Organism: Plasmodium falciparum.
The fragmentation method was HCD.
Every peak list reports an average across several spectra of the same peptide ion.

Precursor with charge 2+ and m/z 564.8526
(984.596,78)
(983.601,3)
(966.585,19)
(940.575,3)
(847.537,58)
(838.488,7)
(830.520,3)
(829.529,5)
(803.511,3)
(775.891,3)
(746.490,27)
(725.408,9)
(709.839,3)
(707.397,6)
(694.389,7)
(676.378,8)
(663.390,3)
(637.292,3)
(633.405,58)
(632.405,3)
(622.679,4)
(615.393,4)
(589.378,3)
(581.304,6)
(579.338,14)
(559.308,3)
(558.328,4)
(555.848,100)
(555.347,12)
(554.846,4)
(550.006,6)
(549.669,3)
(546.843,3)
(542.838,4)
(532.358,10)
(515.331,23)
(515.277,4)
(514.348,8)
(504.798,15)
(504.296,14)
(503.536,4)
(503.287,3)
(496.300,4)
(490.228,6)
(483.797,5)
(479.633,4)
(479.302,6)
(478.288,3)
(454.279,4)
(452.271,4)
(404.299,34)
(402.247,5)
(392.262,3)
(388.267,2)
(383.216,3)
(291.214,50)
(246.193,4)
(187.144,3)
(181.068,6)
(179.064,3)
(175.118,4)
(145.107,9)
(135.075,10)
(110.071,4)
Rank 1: [+144.1021]-HTLTQIK[+144.1021] (99%)
Backbone bonds with an ion: 6 of 6; Residues whose order the peaks leave open: none
Explained peaks: {"291.214": "y(1)", "404.299": "y(2)", "532.358": "y(3)", "633.405": "y(4)", "746.490": "y(5)", "847.537": "y(6)", "383.216": "b(2)", "496.300": "b(3)", "725.408": "b(5)", "838.488": "b(6)", "514.348": "y(3)-H2O", "515.331": "y(3)-NH3", "615.393": "y(4)-H2O", "829.529": "y(6)-H2O", "478.288": "b(3)-H2O", "579.338": "b(4)-H2O", "707.397": "b(5)-H2O", "555.848": "p-H2O^2", "110.071": "H immonium", "145.107": "whole tag", "830.520": "y(6)-H2O M+1"}